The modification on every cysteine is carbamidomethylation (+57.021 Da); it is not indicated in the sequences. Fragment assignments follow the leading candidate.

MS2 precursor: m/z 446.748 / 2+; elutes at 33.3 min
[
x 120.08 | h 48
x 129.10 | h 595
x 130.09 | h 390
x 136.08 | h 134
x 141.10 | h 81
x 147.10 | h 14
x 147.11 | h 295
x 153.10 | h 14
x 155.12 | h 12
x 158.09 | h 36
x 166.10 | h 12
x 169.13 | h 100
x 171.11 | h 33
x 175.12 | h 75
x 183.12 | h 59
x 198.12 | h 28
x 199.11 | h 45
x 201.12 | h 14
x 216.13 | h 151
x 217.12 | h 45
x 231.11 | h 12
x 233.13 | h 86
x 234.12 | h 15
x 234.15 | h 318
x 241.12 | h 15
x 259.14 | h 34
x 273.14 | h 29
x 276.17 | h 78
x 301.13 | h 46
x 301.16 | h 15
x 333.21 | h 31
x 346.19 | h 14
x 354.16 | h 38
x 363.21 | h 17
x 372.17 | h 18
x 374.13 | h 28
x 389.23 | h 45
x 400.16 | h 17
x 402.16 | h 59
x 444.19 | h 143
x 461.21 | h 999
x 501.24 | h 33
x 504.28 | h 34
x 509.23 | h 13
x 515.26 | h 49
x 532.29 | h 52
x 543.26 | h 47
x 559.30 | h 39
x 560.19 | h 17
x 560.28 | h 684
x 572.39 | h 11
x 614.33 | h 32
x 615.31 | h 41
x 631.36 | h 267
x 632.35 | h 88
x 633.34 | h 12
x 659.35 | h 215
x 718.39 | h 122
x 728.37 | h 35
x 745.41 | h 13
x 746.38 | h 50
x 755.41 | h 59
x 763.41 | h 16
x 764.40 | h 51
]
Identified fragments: 129.10 is y1-H2O, 130.09 is y1-NH3, 136.08 is immonium Y, 147.11 is y1, 183.12 is b1, 216.13 is y2-H2O, 217.12 is y2-NH3, 234.15 is y2, 333.21 is y3, 346.19 is b2, 444.19 is b3-NH3, 461.21 is b3, 532.29 is a4, 543.26 is b4-NH3, 560.28 is b4, 631.36 is a5, 659.35 is b5, 718.39 is a6, 728.37 is b6-H2O, 746.38 is b6
Call: [Delta:H(2)C(2)]-RYDVVSK, 0.90
Mods: an acetaldehyde adduct on the N-terminus
Monoisotopic mass: 891.4814 Da
Matched intensity: 75%
Bond coverage: 6 of 6
Organism: Treponema denticola
Stretches of unproven order: none

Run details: Sample: Treponema denticola ATCC 35405. The sample: strain: ATCC 35405. Proteolysis: trypsin. Measured on Q Exactive (HCD).